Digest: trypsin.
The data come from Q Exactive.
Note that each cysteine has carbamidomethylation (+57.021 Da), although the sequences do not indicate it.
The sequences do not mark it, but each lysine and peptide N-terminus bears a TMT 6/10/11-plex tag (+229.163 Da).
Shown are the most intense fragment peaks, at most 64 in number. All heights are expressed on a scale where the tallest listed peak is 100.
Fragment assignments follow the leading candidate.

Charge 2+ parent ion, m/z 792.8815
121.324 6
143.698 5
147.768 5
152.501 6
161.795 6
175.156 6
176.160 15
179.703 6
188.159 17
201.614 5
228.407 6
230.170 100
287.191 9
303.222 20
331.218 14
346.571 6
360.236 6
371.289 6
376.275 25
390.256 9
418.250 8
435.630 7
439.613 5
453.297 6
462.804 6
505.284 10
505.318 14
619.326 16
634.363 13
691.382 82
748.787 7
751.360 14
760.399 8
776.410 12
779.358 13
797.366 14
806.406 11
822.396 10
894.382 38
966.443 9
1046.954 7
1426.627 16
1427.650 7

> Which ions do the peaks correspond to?
cleaved tag at 230.170 | a1 at 303.222 | b1 at 331.218 | y1 at 376.275 | a2 at 390.256 | b2 at 418.250 | b3 at 505.284 | y2 at 505.318 | b4 at 619.326 | y3 at 634.363 | y4 at 691.382 | a5 at 751.360 | b5 at 779.358 | y5 at 806.406 | b6 at 894.382 | y6 at 966.443

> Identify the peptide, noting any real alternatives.
TSSNCN[Deamidated]GEEK
How sure: firm

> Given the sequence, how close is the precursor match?
Theoretical m/z 792.8824; mass error -1.2 ppm.

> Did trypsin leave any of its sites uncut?
Missed sites: 0.